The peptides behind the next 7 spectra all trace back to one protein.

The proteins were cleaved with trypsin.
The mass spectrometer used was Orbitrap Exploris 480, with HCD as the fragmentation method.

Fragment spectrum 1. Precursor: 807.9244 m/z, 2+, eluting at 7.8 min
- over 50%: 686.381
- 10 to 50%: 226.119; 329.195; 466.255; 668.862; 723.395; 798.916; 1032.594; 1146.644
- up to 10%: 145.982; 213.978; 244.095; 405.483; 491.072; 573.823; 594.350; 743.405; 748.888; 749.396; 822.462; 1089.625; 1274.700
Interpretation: ENPQGGPLVEKHPGR
Probability correct: 0.99
Labelled peaks:
* 686.381 = y13^2
* 329.195 = y3
* 798.916 = precursor-H2O^2
* 1146.644 = y11
* 1032.594 = y9
* 723.395 = y6
* 226.119 = int PQ
* 466.255 = y4
* 573.823 = y11^2
* 1089.625 = y10
* 743.405 = y14^2
* 822.462 = y7
* 244.095 = b2
* 1274.700 = y12
* 594.350 = y5

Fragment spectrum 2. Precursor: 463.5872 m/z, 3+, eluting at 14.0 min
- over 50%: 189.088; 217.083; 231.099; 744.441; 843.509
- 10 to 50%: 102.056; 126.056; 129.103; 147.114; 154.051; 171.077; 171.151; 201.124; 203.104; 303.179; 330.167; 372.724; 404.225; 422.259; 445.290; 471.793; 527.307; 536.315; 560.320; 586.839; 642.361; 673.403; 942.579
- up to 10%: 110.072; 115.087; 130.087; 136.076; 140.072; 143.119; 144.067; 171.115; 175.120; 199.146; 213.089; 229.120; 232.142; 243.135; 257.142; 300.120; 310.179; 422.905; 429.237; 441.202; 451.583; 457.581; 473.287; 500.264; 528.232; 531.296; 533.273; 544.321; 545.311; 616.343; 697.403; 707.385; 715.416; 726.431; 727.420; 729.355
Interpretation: SETEVVAIDRAAK
Probability correct: 0.99
Labelled peaks:
* 744.441 = y7
* 189.088 = a2
* 231.099 = int ET
* 843.509 = y8
* 217.083 = b2
* 673.403 = y6
* 586.839 = y11^2
* 330.167 = int TEV
* 942.579 = y9
* 560.320 = y5
* 471.793 = y9^2
* 422.259 = y8^2
* 203.104 = int ET-CO
* 642.361 = y12-H2O^2
* 129.103 = y1-H2O
* 536.315 = y10^2
* 102.056 = E immonium
* 445.290 = y4
* 372.724 = y7^2
* 147.114 = y1
* 201.124 = y2-NH3
* 171.151 = int VV-CO
* 527.307 = y10-H2O^2
* 457.581 = precursor-H2O^3
* 130.087 = y1-NH3
* 199.146 = int VV
* 229.120 = int EV
* 213.089 = int ET-H2O
* 726.431 = y7-H2O
* 727.420 = y7-NH3
* 143.119 = int VA-CO
* 429.237 = int TEVV
* 300.120 = b3-H2O
* 171.115 = int VA
* 528.232 = b5-H2O

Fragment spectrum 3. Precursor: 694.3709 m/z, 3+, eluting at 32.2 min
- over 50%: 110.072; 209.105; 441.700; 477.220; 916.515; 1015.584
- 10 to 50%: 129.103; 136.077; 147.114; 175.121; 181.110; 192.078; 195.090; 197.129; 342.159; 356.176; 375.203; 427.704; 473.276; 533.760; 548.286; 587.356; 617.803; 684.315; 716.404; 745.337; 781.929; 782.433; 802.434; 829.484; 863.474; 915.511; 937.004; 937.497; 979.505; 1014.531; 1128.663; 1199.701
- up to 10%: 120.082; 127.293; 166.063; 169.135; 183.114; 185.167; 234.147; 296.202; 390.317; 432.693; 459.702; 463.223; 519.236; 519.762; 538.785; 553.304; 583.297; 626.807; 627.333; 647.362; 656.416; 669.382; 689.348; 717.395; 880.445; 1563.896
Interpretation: AHFYPEHALVSLELVAER
Probability correct: 0.99
Labelled peaks:
* 209.105 = b2
* 477.220 = b8^2
* 916.515 = y8
* 110.072 = H immonium
* 441.700 = b7^2
* 1015.584 = y9
* 1128.663 = y10
* 533.760 = b9^2
* 716.404 = y6
* 745.337 = b6
* 356.176 = b3
* 587.356 = y5
* 1199.701 = y11
* 829.484 = y7
* 863.474 = y15^2
* 617.803 = b11-H2O^2
* 175.121 = y1
* 781.929 = y14^2
* 181.110 = a2
* 136.077 = Y immonium
* 375.203 = y3
* 548.286 = int PEHAL
* 937.004 = y16^2
* 120.082 = F immonium
* 519.236 = b4
* 583.297 = b10^2
* 626.807 = b11^2
* 432.693 = b7-H2O^2
Probable second peptide in the scan: HGFSFIILPAASK (2+), giving y1 147.114, b2 195.090, y2 234.147, b3 342.159, y5 473.276, b6 689.348, b7 802.434, b8 915.511

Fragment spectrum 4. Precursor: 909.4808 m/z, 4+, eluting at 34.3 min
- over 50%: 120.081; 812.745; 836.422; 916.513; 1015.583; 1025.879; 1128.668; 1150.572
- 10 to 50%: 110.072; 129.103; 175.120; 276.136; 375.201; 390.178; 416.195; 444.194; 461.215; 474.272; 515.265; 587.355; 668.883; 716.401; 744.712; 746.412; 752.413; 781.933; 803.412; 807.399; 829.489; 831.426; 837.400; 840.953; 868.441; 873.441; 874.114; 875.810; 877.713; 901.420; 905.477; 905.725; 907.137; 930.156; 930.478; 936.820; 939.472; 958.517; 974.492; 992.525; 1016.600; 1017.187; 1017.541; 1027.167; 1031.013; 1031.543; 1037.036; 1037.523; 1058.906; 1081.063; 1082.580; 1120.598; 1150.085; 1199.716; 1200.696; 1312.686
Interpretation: AGFNAVTTHITAVDRAHFYPEHALVSLELVAER
Probability correct: 0.99
Labelled peaks:
* 916.513 = y8
* 1015.583 = y9
* 836.422 = b23^3
* 1025.879 = y27^3
* 812.745 = b22^3
* 1128.668 = y10
* 120.081 = F immonium
* 1058.906 = y28^3
* 716.401 = y6
* 1150.085 = b21^2
* 110.072 = H immonium
* 874.114 = b24^3
* 1199.716 = y11
* 1082.580 = y29^3
* 1037.036 = b19^2
* 829.489 = y7
* 461.215 = b5
* 907.137 = b25^3
* 587.355 = y5
* 1120.598 = y30^3
* 474.272 = y4
* 668.883 = y12^2
* 276.136 = b3
* 390.178 = b4
* 444.194 = b5-NH3
* 746.412 = y19^3
* 375.201 = y3
* 175.120 = y1
* 781.933 = y14^2
* 958.517 = y25^3
* 873.441 = b17-NH3^2

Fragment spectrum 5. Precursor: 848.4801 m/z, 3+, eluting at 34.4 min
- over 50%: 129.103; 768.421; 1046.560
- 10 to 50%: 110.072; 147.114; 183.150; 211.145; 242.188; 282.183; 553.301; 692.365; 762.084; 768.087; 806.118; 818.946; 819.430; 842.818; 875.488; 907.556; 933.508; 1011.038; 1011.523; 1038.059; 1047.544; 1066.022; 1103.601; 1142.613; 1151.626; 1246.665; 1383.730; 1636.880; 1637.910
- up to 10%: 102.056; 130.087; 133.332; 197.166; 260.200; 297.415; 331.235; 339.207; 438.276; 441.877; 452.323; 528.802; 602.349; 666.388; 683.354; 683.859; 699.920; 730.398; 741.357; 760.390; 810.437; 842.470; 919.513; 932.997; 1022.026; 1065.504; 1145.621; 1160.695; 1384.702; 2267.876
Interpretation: KLPIAGVDLPGVHTVDSLEAAEAIK
Probability correct: 0.99
Labelled peaks:
* 129.103 = y1-H2O
* 1046.560 = y21^2
* 768.421 = y23^3 M+1
* 1151.626 = y23^2
* 183.150 = int LP-CO
* 768.087 = y23^3
* 1011.038 = y20^2
* 211.145 = int LP
* 110.072 = H immonium
* 692.365 = y13^2
* 818.946 = y16^2
* 1636.880 = y16
* 1246.665 = y12
* 875.488 = y17^2
* 1383.730 = y13
* 553.301 = int PIAGVD
* 282.183 = b6-NH3^2
* 242.188 = b2
* 147.114 = y1
* 1038.059 = y21-NH3^2
* 842.818 = precursor-NH3^3
* 1142.613 = b23^2
* 907.556 = b9
* 339.207 = int PIAG
* 260.200 = y2
* 1145.621 = y11
* 810.437 = y16-NH3^2
* 1160.695 = b12
* 438.276 = int PIAGV
* 683.859 = y13-NH3^2
* 331.235 = y3
* 842.470 = precursor-H2O^3
* 602.349 = y6
* 699.920 = b14^2
* 130.087 = y1-NH3
* 932.997 = y18^2
* 683.354 = y13-H2O^2
* 102.056 = E immonium
* 452.323 = b4

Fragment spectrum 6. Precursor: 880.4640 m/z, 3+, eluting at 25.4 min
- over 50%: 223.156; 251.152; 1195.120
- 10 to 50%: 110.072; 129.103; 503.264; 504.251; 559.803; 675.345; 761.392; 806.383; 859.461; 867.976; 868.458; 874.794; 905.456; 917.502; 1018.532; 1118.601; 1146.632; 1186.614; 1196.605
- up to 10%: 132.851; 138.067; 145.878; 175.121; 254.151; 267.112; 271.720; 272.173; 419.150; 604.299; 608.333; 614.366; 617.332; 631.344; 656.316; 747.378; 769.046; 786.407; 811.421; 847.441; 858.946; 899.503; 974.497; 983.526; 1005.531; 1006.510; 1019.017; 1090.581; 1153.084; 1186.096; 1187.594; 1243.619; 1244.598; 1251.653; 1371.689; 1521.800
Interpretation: HLPTGREDVIPYDKLVMATGSSPR
Probability correct: 0.99
Labelled peaks:
* 1195.120 = y22^2
* 251.152 = b2
* 223.156 = a2
* 905.456 = y9
* 806.383 = y8
* 1118.601 = b10
* 1018.532 = y10
* 761.392 = y14^2
* 867.976 = b15^2
* 675.345 = y7
* 874.794 = precursor-NH3^3
* 503.264 = y5
* 917.502 = b16^2
* 110.072 = H immonium
* 559.803 = b10^2
* 504.251 = int PYDK
* 1146.632 = y11
* 859.461 = b15-NH3^2
* 1186.614 = y22-NH3^2
* 811.421 = b14^2
* 1005.531 = b9
* 1521.800 = y14
* 974.497 = b17-NH3^2
* 1251.653 = y23^2
* 604.299 = y6
* 747.378 = b13^2
* 1186.096 = y22-H2O^2
* 608.333 = b11^2
* 617.332 = int PYDKL
* 858.946 = b15-H2O^2
* 631.344 = y12^2
* 175.121 = y1
* 272.173 = y2

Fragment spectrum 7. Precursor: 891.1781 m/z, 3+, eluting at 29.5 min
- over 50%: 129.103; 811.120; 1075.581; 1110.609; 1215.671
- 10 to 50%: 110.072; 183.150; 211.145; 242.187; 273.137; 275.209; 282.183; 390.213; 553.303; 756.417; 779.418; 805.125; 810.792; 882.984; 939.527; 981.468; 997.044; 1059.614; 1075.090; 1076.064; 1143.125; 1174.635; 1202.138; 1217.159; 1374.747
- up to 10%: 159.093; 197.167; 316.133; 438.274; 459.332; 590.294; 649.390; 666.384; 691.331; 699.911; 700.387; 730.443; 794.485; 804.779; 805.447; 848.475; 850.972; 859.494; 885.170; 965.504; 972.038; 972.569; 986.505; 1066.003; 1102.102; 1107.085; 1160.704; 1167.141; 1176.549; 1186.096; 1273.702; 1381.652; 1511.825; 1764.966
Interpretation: KLPIAGVDLPGVHTVDSLEAAEAIKK
Probability correct: 0.99
Labelled peaks:
* 129.103 = y1-H2O
* 1110.609 = y22^2
* 1215.671 = y24^2
* 183.150 = int LP-CO
* 1075.090 = y21^2
* 882.984 = y17^2
* 211.145 = int LP
* 939.527 = y18^2
* 997.044 = y19^2
* 1374.747 = y13
* 275.209 = y2
* 110.072 = H immonium
* 242.187 = b2
* 756.417 = y14^2
* 553.303 = int PIAGVD
* 282.183 = b6-NH3^2
* 1174.635 = y11
* 1059.614 = y10
* 885.170 = precursor-H2O^3
* 1160.704 = b12
* 1167.141 = y23^2
* 794.485 = b8
* 1273.702 = y12
* 699.911 = b14^2
* 848.475 = y25^3
* 972.569 = y9
* 1102.102 = y22-NH3^2
* 649.390 = b13^2
* 459.332 = y4
* 859.494 = y8
* 1511.825 = y14
* 730.443 = y7
* 1107.085 = b22^2
* 1764.966 = y17
* 438.274 = int PIAGV

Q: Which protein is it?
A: Pyridine nucleotide-disulfide oxidoreductase (C3Y92_14575, A0A4P6HMG7, Solidesulfovibrio carbinolicus).

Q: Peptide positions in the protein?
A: SETEVVAIDRAAK (84-96), HLPTGREDVIPYDKLVMATGSSPR (102-125), KLPIAGVDLPGVHTVDSLEAAEAIK (126-150), KLPIAGVDLPGVHTVDSLEAAEAIKK (126-151), AGFNAVTTHITAVDRAHFYPEHALVSLELVAER (360-392), AHFYPEHALVSLELVAER (375-392), ENPQGGPLVEKHPGR (489-503).

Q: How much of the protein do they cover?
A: Of the 567 residues in the protein, the peptides cover 111, or 20%.